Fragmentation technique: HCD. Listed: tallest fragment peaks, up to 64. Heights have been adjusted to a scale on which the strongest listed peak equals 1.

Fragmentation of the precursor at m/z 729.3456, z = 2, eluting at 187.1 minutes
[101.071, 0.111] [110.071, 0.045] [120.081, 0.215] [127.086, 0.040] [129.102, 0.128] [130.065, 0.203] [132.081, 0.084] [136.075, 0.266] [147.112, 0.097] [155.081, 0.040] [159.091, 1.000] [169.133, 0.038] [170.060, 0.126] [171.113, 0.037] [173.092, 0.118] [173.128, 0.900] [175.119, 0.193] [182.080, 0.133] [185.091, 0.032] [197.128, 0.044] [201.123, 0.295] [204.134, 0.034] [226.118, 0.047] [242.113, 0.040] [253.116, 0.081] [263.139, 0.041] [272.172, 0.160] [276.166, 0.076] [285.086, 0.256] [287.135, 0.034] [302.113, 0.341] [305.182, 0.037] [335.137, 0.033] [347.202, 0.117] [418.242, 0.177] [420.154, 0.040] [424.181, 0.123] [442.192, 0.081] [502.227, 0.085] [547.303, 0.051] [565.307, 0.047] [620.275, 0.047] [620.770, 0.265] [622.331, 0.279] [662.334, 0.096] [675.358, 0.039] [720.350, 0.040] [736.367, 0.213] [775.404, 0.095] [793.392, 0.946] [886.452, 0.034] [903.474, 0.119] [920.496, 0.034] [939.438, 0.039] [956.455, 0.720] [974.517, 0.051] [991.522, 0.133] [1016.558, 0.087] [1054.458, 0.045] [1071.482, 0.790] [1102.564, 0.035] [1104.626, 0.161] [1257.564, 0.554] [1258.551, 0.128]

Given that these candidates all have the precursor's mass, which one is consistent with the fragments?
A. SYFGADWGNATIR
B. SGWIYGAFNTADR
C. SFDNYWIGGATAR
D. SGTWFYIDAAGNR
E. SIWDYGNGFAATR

E, namely SIWDYGNGFAATR.

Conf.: 99%
Fragment matches:
120.08: F immonium
136.08: Y immonium
155.08: int(AT-H2O)
159.09: W immonium
173.09: int(AT)
173.13: a2
175.12: y1
201.12: b2
276.17: y2
302.11: int(WD)
335.14: int(YGN)
347.20: y3
418.24: y4
502.23: b4
547.30: y5-H2O
565.31: y5
620.28: y11-H2O²⁺
620.77: y11-NH3²⁺
622.33: y6
736.37: y7
793.39: y8
939.44: y9-NH3
956.46: y9
1054.46: y10-NH3
1071.48: y10
1257.56: y11